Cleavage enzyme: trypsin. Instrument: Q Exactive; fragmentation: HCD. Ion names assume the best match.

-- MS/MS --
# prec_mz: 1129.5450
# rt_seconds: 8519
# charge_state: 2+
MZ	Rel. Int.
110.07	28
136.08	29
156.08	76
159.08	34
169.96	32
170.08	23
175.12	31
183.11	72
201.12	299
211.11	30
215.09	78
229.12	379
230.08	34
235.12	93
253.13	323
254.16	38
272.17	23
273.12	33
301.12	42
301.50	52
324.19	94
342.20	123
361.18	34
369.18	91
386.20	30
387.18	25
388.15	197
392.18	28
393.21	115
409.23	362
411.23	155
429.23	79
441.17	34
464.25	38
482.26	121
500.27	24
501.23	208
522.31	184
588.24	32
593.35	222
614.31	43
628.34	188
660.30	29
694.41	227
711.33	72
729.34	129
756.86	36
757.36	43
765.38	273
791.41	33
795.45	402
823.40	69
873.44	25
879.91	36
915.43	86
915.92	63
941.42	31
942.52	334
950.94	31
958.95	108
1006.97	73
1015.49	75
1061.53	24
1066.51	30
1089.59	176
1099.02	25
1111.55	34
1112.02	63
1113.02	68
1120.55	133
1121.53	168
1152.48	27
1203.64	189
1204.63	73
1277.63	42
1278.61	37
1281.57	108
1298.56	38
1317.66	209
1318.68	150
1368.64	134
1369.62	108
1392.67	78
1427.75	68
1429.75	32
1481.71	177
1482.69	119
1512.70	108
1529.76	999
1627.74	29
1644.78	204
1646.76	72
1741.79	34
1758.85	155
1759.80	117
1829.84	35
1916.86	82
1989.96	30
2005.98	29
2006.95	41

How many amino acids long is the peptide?
Length: 20 residues.

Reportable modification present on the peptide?
No.

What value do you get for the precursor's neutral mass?
Result 2257.075 Da; calc: (m/z − 1.00728) × 2.

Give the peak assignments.
  156.08 y(1) +H
  253.13 y(2) +P
  409.23 y(3) +R
  522.31 y(4) +I
  593.35 y(5) +A
  694.41 y(6) +T
  795.45 y(7) +T
  942.52 y(8) +F
  1089.59 y(9) +F
  1203.64 y(10) +N
  1317.66 y(11) +N
  1529.76 y(13) +PD
  765.38 y(13)^2+
  1644.78 y(14) +D
  879.91 y(15)^2+ +N
  1829.84 y(16) +A
  915.43 y(16)^2+
  958.95 y(17)^2+ +S
  1015.49 y(18)^2+ +L
  229.12 b(2) +EV
  342.20 b(3) +L
  429.23 b(4) +S
  500.27 b(5) +A
  614.31 b(6) +N
  729.34 b(7) +D
  941.42 b(9) +PD
  2005.98 b(18)
  235.12 y(2)-H2O
  756.86 y(13)-NH3^2+
  1627.74 y(14)-NH3
  1741.79 y(15)-NH3
  1006.97 y(18)-NH3^2+
  211.11 b(2)-H2O
  324.19 b(3)-H2O
  411.23 b(4)-H2O
  482.26 b(5)-H2O
  711.33 b(7)-H2O
  1152.48 b(11)-NH3
  1298.56 b(12)-H2O
  201.12 a(2)
  1120.55 prec-H2O^2+
  159.08 internal SA
  230.08 internal ND
  273.12 internal SAN
  301.12 internal AND
  386.20 internal LSAN
  388.15 internal SAND
  588.24 internal PDNNF
  110.07 H immonium
  757.36 y(13)-NH3^2+ M+1

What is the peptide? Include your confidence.
EVLSANDPDNNFFTTAIRPH [firm, 99%]

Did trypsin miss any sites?
Missed sites: 0.